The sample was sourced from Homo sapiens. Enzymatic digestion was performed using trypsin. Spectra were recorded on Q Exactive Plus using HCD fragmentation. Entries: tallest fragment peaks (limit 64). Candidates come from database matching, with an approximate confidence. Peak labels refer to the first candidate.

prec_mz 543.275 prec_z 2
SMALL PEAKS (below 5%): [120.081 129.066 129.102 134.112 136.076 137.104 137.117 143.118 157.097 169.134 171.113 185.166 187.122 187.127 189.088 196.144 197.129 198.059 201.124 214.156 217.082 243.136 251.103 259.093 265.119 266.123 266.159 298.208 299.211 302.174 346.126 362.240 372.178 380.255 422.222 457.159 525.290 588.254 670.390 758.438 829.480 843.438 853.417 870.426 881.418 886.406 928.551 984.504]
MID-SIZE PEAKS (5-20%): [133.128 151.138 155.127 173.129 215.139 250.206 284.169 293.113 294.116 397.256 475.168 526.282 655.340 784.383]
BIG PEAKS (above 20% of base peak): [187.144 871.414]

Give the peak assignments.
y1-H2O (137.117), y1 (155.127), int(LS-CO) (173.129), a2 (187.144), int(SE-CO) (189.088), b2-H2O (197.129), int(LS) (201.124), b2 (215.139), int(SE) (217.082), int(EI) (243.136), int(EE) (259.093), y2-H2O (266.159), y2 (284.169), b3 (302.174), int(SEE) (346.126), int(EEI) (372.178), y3 (397.256), int(SEEE) (475.168), y5 (655.340), y6 (784.383), y7 (871.414), y8 (984.504)

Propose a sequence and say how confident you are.
TLSEEEIEK[+8.0142] (0.99)